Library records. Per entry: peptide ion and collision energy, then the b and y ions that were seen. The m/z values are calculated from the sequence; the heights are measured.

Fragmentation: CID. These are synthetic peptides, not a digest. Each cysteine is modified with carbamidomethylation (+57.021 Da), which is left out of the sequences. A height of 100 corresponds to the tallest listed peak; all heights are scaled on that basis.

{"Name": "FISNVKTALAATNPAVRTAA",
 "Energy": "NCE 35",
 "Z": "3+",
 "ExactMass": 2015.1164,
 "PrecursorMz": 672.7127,
 "peaks": [[259.1583, 1.8, "y5++"], [261.1598, 3.8, "b2"], [262.1397, 1.8, "y3"], [294.6768, 1.0, "y6++"], [343.2032, 23.9, "y7++"], [348.1918, 2.1, "b3"], [395.7265, 1.4, "b7++"], [400.2247, 7.2, "y8++"], [418.2408, 24.9, "y4"], [431.2451, 2.8, "b8++"], [450.7485, 7.8, "y9++"], [462.2347, 4.0, "b4"], [486.2671, 8.3, "y10++"], [517.3093, 13.1, "y5"], [523.3057, 7.8, "b10++"], [558.8242, 33.5, "b11++"], [561.3031, 17.0, "b5"], [588.3464, 14.1, "y6"], [609.3481, 31.2, "b12++"], [613.8462, 88.4, "y13++"], [664.3701, 44.5, "y14++"], [666.3695, 5.6, "b13++"], [685.3992, 100.0, "y7"], [689.3981, 5.7, "b6"], [714.8959, 8.7, "b14++"], [728.4175, 7.8, "y15++"], [750.4145, 8.5, "b15++"], [790.4457, 8.1, "b7"], [799.4421, 47.1, "y8"], [799.9487, 47.1, "b16++"], [861.4828, 17.5, "b8"], [877.9992, 18.3, "b17++"], [878.4892, 25.1, "y18++"], [900.4897, 16.7, "y9"], [928.5231, 61.4, "b18++"], [935.0312, 17.6, "y19++"], [964.0416, 14.8, "b19++"], [971.5269, 3.0, "y10"], [974.5670, 7.7, "b9"], [1042.5640, 2.0, "y11"], [1045.6040, 10.6, "b10"], [1116.6411, 7.7, "b11"], [1155.6481, 0.6, "y12"], [1217.6888, 2.9, "b12"], [1226.6852, 0.2, "y13"], [1327.7328, 2.4, "y14"], [1331.7318, 5.5, "b13"]]}

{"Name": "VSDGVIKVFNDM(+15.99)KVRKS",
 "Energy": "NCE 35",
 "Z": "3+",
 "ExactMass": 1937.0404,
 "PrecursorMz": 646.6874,
 "peaks": [[187.1077, 0.4, "b2"], [234.1448, 0.8, "y2"], [245.1608, 1.2, "y4++"], [302.1347, 2.8, "b3"], [309.2083, 1.3, "y5++"], [350.2054, 5.5, "b7++"], [359.1561, 3.2, "b4"], [382.7260, 14.3, "y6++"], [390.2459, 2.5, "y3"], [440.2395, 4.5, "y7++"], [458.2245, 4.6, "b5"], [473.2738, 2.0, "b9++"], [489.3144, 4.2, "y4"], [497.2609, 2.4, "y8++"], [570.7952, 5.9, "y9++"], [571.3086, 7.3, "b6"], [620.3293, 15.0, "y10++"], [661.3265, 0.7, "b12++"], [684.3768, 9.8, "y11++"], [699.4036, 2.3, "b7"], [725.3740, 2.4, "b13++"], [740.9189, 38.0, "y12++"], [764.4447, 2.2, "y6"], [790.4531, 4.5, "y13++"], [798.4720, 6.0, "b8"], [818.9638, 16.2, "y14++"], [852.9587, 4.5, "b15++"], [876.4773, 32.9, "y15++"], [879.4717, 1.3, "y7"], [917.0062, 100.0, "b16++"], [919.9933, 23.5, "y16++"], [945.5404, 1.7, "b9"], [993.5146, 0.7, "y8"], [1059.5834, 1.6, "b10"], [1140.5830, 0.8, "y9"], [1174.6102, 5.4, "b11"], [1239.6514, 0.4, "y10"], [1321.6456, 0.2, "b12"], [1367.7463, 0.3, "y11"]]}

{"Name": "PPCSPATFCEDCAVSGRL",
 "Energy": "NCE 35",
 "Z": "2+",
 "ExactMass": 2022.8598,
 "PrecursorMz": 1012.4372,
 "peaks": [[288.2030, 0.4, "y2"], [345.2245, 6.9, "y3"], [355.1435, 7.4, "b3"], [432.2565, 21.0, "y4"], [442.1755, 13.7, "b4"], [531.3250, 6.3, "y5"], [539.2283, 2.5, "b5"], [602.3621, 7.6, "y6"], [610.2654, 6.0, "b6"], [657.2843, 2.0, "y11++"], [707.8081, 2.4, "y12++"], [711.3130, 5.9, "b7"], [743.3267, 1.9, "y13++"], [762.3927, 100.0, "y7"], [791.8531, 22.3, "y14++"], [835.3691, 4.5, "y15++"], [858.3815, 10.5, "b8"], [877.4196, 22.7, "y8"], [915.3844, 10.9, "y16++"], [946.8898, 18.5, "b17++"], [963.9108, 60.7, "y17++"], [1006.4622, 1.6, "y9"], [1018.4121, 0.9, "b9"], [1147.4547, 8.3, "b10"], [1166.4929, 42.5, "y10"], [1262.4817, 70.2, "b11"], [1313.5613, 31.2, "y11"], [1414.6090, 24.1, "y12"], [1422.5123, 1.3, "b12"], [1485.6461, 8.7, "y13"], [1493.5494, 3.3, "b13"], [1582.6989, 62.9, "y14"], [1592.6178, 11.3, "b14"], [1669.7308, 24.9, "y15"], [1679.6498, 1.6, "b15"], [1829.7615, 6.3, "y16"], [1892.7725, 0.2, "b17"], [1926.8143, 3.0, "y17"]]}